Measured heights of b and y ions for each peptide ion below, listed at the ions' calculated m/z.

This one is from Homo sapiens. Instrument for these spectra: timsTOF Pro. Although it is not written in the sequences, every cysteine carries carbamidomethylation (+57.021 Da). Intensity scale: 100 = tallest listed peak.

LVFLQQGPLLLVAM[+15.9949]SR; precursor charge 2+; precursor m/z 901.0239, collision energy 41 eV
360.228:51.4 = b3
409.186:40.0 = y3
473.312:100.0 = b4
480.223:45.7 = y4
579.292:82.9 = y5
601.371:65.7 = b5
692.376:88.6 = y6
729.429:91.4 = b6
786.451:32.4 = b7
805.460:59.0 = y7
996.588:39.0 = b9
1015.597:46.7 = y9
1072.618:24.8 = y10
1109.672:53.3 = b10
1200.677:25.7 = y11
1222.756:9.5 = b11
1328.735:10.5 = y12
1441.820:9.5 = y13

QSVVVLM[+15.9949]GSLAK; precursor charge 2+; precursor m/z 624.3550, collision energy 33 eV
218.150:40.0 = y2
315.166:27.8 = b3
331.234:24.4 = y3
414.235:39.1 = b4
418.266:26.1 = y4
475.287:60.9 = y5
622.323:47.4 = y6
735.407:100.0 = y7
834.475:35.6 = y8
933.544:36.5 = y9
1032.612:6.5 = y10
1119.644:16.5 = y11

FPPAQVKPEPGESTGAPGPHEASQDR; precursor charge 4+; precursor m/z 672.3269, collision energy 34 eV
498.728:59.5 = y9^2
546.298:8.7 = b10^2
547.255:89.7 = y10^2
576.274:38.1 = y5
611.284:51.6 = y12^2
640.345:41.3 = b6
705.316:55.6 = y6
705.324:100.0 = y14^2
798.356:38.9 = y16^2
842.375:46.0 = y7
846.882:60.3 = y17^2
959.930:42.1 = y19^2
996.449:22.2 = y9
1023.977:38.1 = y20^2
1073.512:82.5 = y21^2
1093.502:41.3 = y10

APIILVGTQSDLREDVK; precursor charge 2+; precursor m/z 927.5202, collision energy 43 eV
282.181:33.3 = b3
395.265:51.8 = b4
508.349:46.1 = b5
607.418:100.0 = b6
646.352:24.8 = y5
664.439:44.7 = b7
759.436:35.4 = y6
874.463:16.3 = y7
893.545:26.2 = b9
961.495:26.2 = y8
1095.604:8.5 = b11
1190.601:14.9 = y10
1247.623:38.3 = y11
1346.691:9.2 = y12
1459.775:7.1 = y13

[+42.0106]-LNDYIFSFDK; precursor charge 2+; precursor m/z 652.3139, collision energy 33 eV
262.140:26.2 = y2
270.145:10.9 = b2
385.172:63.8 = b3
409.208:46.7 = y3
496.240:42.4 = y4
548.235:26.2 = b4
643.309:100.0 = y5
661.319:28.0 = b5
756.393:62.9 = y6
919.456:25.3 = y7
1034.483:23.1 = y8
1148.526:24.9 = y9

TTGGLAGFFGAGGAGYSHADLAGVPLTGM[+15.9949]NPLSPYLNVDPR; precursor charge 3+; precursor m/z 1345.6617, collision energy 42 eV
272.172:36.5 = y2
387.199:90.6 = y3
486.267:72.9 = y4
501.267:52.9 = b6
600.310:36.5 = y5
635.843:100.0 = y11^2
713.394:78.8 = y6
852.425:77.6 = b9
950.485:69.4 = y17^2
973.510:57.7 = y8
1018.977:77.6 = b23^2
1028.530:91.7 = y19^2
1060.542:50.6 = y9
1068.511:62.4 = b24^2
1094.526:56.5 = b13
1165.564:42.4 = b14
1173.579:27.1 = b26^2
1222.585:40.0 = b15
1383.153:49.4 = b30^2
1435.711:24.7 = y27^2
1488.221:51.8 = b32^2
1592.280:11.8 = y32^2

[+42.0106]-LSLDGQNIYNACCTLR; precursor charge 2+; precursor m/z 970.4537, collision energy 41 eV
243.134:52.3 = b2
288.203:32.6 = y2
356.218:36.8 = b3
389.251:26.0 = y3
471.245:74.1 = b4
528.266:43.5 = b5
549.281:78.2 = y4
656.325:41.4 = b6
709.312:81.6 = y5
770.368:100.0 = b7
780.349:74.5 = y6
883.452:57.8 = b8
894.392:42.3 = y7
1046.515:29.7 = b9
1057.455:73.6 = y8
1170.539:21.8 = y9
1231.595:10.9 = b11
1284.582:32.2 = y10
1412.641:4.2 = y11
1469.662:8.8 = y12
1584.689:8.8 = y13
1697.773:16.7 = y14

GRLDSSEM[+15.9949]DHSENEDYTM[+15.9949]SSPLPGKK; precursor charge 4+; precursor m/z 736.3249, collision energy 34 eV
332.229:51.7 = y3
363.729:45.7 = y7^2
429.282:100.0 = y4
442.241:43.2 = b4
480.763:26.1 = y9^2
529.273:26.9 = b5
531.287:32.9 = y10^2
542.366:18.8 = y5
572.738:35.5 = b10^2
612.818:27.3 = y11^2
616.254:29.1 = b11^2
616.305:23.1 = b6
639.419:89.3 = y6
670.332:33.8 = y12^2
680.775:19.2 = b12^2
726.451:17.1 = y7
737.797:20.1 = b13^2
745.348:40.6 = b7
791.875:25.6 = y14^2
802.318:25.6 = b14^2
813.483:76.9 = y8
859.832:59.8 = b15^2
899.912:26.1 = y16^2
941.363:5.1 = b16^2
960.518:11.1 = y9
991.887:32.1 = b17^2
1007.410:9.4 = b9
1061.566:26.9 = y10
1065.405:22.2 = b18^2
1144.469:23.1 = b10
1152.437:28.6 = b20^2
1257.505:17.1 = b22^2

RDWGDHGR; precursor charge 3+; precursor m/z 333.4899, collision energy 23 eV
232.140:97.3 = y2
272.135:58.5 = b2
369.199:43.2 = y3
458.215:45.9 = b3
484.226:29.7 = y4
515.236:43.2 = b4
541.248:46.9 = y5
630.263:100.0 = b5

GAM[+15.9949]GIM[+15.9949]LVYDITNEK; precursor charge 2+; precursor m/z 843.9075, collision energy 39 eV
333.123:84.1 = b4
390.198:59.4 = y3
491.246:82.6 = y4
593.242:63.8 = b6
604.330:89.8 = y5
706.326:79.7 = b7
719.357:92.8 = y6
805.395:15.9 = b8
882.420:100.0 = y7
968.458:88.4 = b9
981.489:71.0 = y8
1241.608:84.1 = y10
1411.714:65.2 = y12

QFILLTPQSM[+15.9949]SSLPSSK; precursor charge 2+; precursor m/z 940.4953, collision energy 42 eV
276.134:38.7 = b2
321.177:11.1 = y3
389.218:100.0 = b3
418.230:64.8 = y4
502.302:60.8 = b4
531.314:14.6 = y5
615.386:42.2 = b5
618.346:17.6 = y6
705.378:31.7 = y7
716.434:32.2 = b6
939.445:37.2 = y9
941.545:25.6 = b8
1164.557:33.7 = y11
1265.604:22.1 = y12
1378.688:24.1 = y13
1462.761:24.6 = b13
1491.772:14.6 = y14

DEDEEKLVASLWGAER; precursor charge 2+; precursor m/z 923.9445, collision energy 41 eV
432.220:15.3 = y4
489.146:47.2 = b4
618.189:40.3 = b5
618.299:86.1 = y5
731.383:84.7 = y6
746.284:33.3 = b6
859.368:62.5 = b7
889.453:100.0 = y8
958.436:69.4 = b8
988.521:80.6 = y9
1101.605:63.9 = y10

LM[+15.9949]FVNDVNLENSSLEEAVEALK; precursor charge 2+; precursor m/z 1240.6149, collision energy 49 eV
260.197:66.7 = y2
261.127:85.5 = b2
331.234:100.0 = y3
408.195:42.0 = b3
460.277:63.8 = y4
507.264:47.8 = b4
559.345:72.5 = y5
736.333:31.9 = b6
759.425:71.0 = y7
949.445:56.5 = b8
1175.615:33.3 = y11
1191.571:14.5 = b10
1289.658:69.6 = y12
1531.785:47.8 = y14

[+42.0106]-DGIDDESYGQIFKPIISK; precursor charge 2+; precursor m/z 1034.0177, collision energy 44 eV
328.150:100.0 = b3
347.229:11.5 = y3
443.177:93.8 = b4
557.366:59.4 = y5
558.204:83.3 = b5
685.461:42.7 = y6
687.247:47.9 = b6
774.279:72.9 = b7
832.529:24.0 = y7
937.342:66.7 = b8
994.364:27.1 = b9
1122.422:45.8 = b10
1130.693:53.1 = y10
1235.506:53.1 = b11
1293.757:47.9 = y11
1380.789:94.8 = y12
1382.575:11.5 = b12
1624.858:49.0 = y14